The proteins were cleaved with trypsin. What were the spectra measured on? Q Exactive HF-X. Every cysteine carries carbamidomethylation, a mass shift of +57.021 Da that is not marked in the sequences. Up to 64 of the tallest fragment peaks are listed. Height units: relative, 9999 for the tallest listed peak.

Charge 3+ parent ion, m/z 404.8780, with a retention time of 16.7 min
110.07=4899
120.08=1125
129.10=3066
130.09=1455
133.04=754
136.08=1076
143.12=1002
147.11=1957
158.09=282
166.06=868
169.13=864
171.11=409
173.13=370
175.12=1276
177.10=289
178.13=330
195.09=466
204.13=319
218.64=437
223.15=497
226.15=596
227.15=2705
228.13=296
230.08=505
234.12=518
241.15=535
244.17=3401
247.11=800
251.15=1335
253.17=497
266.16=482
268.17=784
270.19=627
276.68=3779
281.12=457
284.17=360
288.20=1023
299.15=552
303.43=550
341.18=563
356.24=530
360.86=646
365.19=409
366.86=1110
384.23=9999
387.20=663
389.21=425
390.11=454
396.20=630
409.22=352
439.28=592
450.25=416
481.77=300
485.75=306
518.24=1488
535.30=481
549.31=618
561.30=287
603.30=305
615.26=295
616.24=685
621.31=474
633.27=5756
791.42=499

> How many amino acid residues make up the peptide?
Its length is 10 residues.

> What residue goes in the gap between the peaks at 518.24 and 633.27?
Measured gap 115.03 versus residue mass 115.03: a match to aspartate (D).

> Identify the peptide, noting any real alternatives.
* IRNPVDNCPK: firm, 99%

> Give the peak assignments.
129.10 y1-H2O, 130.09 y1-NH3, 133.04 C(cam) immonium, 147.11 y1, 226.15 y2-H2O, 241.15 b4++, 244.17 y2, 253.17 b2-NH3, 270.19 b2, 356.24 a3, 384.23 b3, 390.11 internal DNC, 518.24 y4, 615.26 y5-H2O, 616.24 y5-NH3, 633.27 y5, 791.42 b7-H2O

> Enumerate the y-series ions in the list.
y1, y2, y4 and y5.

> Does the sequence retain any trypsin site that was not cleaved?
The enzyme failed to cut after R2, giving a count of 1.

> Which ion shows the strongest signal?
At m/z 384.23 the ion is b3, which denotes the first 3 residues (IRN), charge 1+.